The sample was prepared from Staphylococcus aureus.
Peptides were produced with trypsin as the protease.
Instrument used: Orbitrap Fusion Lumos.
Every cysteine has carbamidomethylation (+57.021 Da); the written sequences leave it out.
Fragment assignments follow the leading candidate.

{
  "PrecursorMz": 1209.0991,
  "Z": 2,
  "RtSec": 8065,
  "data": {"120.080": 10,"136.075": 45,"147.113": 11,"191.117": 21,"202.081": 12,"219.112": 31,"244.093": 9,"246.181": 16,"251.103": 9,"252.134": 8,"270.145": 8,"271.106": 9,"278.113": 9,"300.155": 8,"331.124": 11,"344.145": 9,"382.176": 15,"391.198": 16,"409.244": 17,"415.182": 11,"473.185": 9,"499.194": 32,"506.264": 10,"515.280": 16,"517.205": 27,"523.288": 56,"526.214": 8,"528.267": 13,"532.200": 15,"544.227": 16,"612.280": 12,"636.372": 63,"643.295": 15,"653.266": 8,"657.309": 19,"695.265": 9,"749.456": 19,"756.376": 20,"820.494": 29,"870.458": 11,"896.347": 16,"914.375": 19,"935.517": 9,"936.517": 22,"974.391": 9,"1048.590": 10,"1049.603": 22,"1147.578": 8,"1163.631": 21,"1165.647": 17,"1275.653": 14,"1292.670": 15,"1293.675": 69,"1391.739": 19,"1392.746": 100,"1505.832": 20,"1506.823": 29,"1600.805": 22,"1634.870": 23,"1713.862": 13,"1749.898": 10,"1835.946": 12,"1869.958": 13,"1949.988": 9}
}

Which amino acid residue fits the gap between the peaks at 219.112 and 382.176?
The distance between the peaks is 163.064, which fits the residue mass of tyrosine (Y), 163.063.

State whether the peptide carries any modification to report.
No, there is none to report.

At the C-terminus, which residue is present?
The residue is lysine (K).

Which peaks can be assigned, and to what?
Imm-F at 120.080, Imm-Y at 136.075, y1+ at 147.113, a2+ at 191.117, b2+ at 219.112, y2+ at 246.181, internal LDA at 300.155, internal SNE at 331.124, internal VED at 344.145, b3+ at 382.176, internal INY at 391.198, y3+ at 409.244, internal DLDA at 415.182, internal EDLD at 473.185, y4-NH3+ at 506.264, y4+ at 523.288, y5+ at 636.372, y6+ at 749.456, y7+ at 820.494, b8-NH3+ at 896.347, y8+ at 935.517, y10+ at 1163.631, y11-NH3+ at 1275.653, y11+ at 1292.670, y12+ at 1391.739

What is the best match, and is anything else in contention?
AFYSNSNEIVEDLDAIINYVK
Match probability: 99%